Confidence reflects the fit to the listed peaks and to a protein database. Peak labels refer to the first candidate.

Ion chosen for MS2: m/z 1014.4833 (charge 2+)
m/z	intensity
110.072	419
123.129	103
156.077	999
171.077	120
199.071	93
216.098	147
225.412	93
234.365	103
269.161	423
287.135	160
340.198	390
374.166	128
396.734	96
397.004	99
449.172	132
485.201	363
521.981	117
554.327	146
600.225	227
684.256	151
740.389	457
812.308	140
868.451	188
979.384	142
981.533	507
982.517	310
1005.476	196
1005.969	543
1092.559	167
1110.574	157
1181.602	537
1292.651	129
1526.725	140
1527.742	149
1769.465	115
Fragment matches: {"y1": 156.08, "y2": 269.16, "y3": 340.20, "y5": 554.33, "y7": 740.39, "y8": 868.45, "y9": 981.53, "y10": 1110.57, "y11": 1181.60, "y14": 1526.73, "b2": 216.10, "b4": 374.17, "y10-H2O": 1092.56, "y12-H2O": 1292.65, "b2-NH3": 199.07, "b5-NH3": 485.20, "b6-NH3": 600.23, "parent-H2O 2+": 1005.48, "parent-NH3 2+": 1005.97, "internal-TGQ": 287.14, "immonium H": 110.07}
Peptide: QSTGQDTEAELQDATLALH (99%)
Modified residues: none; Molecular formula: C83H134N24O35; Calculated mass: 2026.9443 Da; Error: +3.8 ppm; Matched intensity: 78%; Backbone bonds with an ion: 12 of 18; Protein's organism: Homo sapiens; Measured neutral mass: 2026.952 Da; Order not fixed by the main ion series: Q1-S2, T3-G4, D6-E8, D13-A14, T15-L16

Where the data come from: Origin (species): Homo sapiens. Experimental condition: method: Q Exactive, LC-MS/MS. The fragments were produced by HCD.